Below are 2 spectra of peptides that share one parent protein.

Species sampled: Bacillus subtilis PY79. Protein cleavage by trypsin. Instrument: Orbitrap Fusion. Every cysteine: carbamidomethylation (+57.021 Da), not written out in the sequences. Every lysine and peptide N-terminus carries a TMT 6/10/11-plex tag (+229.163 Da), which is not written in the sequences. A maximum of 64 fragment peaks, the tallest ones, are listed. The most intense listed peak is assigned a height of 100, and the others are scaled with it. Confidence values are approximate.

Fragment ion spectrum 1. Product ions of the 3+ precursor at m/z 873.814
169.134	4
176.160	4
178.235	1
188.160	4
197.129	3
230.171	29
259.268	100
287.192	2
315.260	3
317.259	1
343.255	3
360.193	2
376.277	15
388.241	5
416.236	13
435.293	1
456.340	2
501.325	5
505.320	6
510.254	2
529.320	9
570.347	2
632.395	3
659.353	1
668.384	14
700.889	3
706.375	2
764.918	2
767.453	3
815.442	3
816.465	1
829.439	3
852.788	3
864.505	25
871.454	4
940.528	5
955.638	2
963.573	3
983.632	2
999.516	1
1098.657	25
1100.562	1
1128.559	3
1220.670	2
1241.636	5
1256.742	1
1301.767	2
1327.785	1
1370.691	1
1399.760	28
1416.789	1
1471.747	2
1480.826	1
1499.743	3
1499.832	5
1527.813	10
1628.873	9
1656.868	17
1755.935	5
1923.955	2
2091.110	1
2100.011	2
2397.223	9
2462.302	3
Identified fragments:
mz,ion
376.277,y1 +K
505.320,y2 +E
668.384,y3 +Y
767.453,y4 +V
864.505,y5 +P
963.573,y6 +V
1220.670,y8 +QE
2091.110,y13
287.192,b1 +G
416.236,b2 +E
529.320,b3 +L
983.632,b5 +PK
1098.657,b6 +D
1399.760,b8 +WD
1527.813,b9 +Q
1656.868,b10 +E
1755.935,b11 +V
659.353,y9-18^2
388.241,a2
501.325,a3
955.638,a5
1499.832,a9
1628.873,a10
169.134,VP-28 internal
197.129,VP internal
360.193,PVY internal
570.347,PKD internal
871.454,PKDWD internal
999.516,PKDWDQ internal
230.171,cleaved tag
Top hit: GELPKDWDQEVPVYEK [firm]

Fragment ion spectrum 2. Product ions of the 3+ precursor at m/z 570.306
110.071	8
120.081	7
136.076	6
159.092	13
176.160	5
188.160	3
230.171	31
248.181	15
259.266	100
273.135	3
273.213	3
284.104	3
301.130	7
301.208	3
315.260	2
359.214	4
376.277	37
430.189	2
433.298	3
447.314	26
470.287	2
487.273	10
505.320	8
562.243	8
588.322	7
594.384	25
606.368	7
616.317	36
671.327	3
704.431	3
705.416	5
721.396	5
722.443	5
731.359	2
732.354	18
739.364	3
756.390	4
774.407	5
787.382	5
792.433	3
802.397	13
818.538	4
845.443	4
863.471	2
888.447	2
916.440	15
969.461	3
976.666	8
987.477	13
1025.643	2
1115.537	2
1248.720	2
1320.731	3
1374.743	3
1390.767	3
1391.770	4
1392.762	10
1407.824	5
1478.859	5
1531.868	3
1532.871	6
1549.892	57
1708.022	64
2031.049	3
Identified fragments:
mz,ion
376.277,y1 +K
447.314,y2 +A
594.384,y3 +F
722.443,y4 +Q
359.214,b1 +E
487.273,b2 +Q
616.317,b3 +E
802.397,b4 +W
916.440,b5 +N
987.477,b6 +A
1115.537,b7 +Q
704.431,y4-18
705.416,y4-17
969.461,b6-18
588.322,a3
774.407,a4
888.447,a5
120.081,immonium F
159.092,immonium W
230.171,cleaved tag
Top hit: EQEWNAQFAK [firm]

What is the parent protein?
Transketolase (tkt, P45694).

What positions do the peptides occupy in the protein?
EQEWNAQFAK (308-317), GELPKDWDQEVPVYEK (335-350).

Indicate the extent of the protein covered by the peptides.
4% of the protein: 26 of 667 residues.